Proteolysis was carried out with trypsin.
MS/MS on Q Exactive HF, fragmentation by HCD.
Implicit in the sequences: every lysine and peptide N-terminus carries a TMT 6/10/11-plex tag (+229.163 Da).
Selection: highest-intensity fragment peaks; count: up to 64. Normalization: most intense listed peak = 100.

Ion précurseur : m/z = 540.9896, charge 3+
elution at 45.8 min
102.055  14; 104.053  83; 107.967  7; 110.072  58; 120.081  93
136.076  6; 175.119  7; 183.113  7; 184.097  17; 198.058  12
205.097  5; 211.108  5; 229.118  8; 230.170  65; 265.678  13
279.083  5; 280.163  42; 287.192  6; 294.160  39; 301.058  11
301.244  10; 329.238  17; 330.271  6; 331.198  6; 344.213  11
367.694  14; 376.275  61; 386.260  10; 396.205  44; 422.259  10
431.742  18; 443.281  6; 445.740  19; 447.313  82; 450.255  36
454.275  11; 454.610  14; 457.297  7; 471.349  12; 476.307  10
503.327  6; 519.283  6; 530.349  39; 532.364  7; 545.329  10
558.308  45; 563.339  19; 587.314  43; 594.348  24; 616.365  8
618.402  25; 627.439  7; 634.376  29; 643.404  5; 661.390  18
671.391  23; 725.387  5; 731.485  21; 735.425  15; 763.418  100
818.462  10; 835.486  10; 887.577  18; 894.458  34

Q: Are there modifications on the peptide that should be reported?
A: No, none to report.

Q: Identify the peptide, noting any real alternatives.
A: GYHFGVLKLE, probability 99%

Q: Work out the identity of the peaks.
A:
* 102.055 = Imm-E
* 110.072 = Imm-H
* 120.081 = Imm-F
* 136.076 = Imm-Y
* 230.170 = tag ion
* 287.192 = b1
* 294.160 = b3²⁺
* 367.694 = b4²⁺
* 396.205 = b5²⁺
* 422.259 = a2
* 445.740 = b6²⁺
* 450.255 = b2
* 587.314 = b3
* 618.402 = y3
* 627.439 = int. GVLK
* 731.485 = y4
* 887.577 = y6

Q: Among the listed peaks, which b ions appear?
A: b1, b2, b3, b4, b5 and b6.

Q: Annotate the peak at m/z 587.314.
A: m/z 587.314 represents b3, namely the first 3 residues (GYH), charge 1+.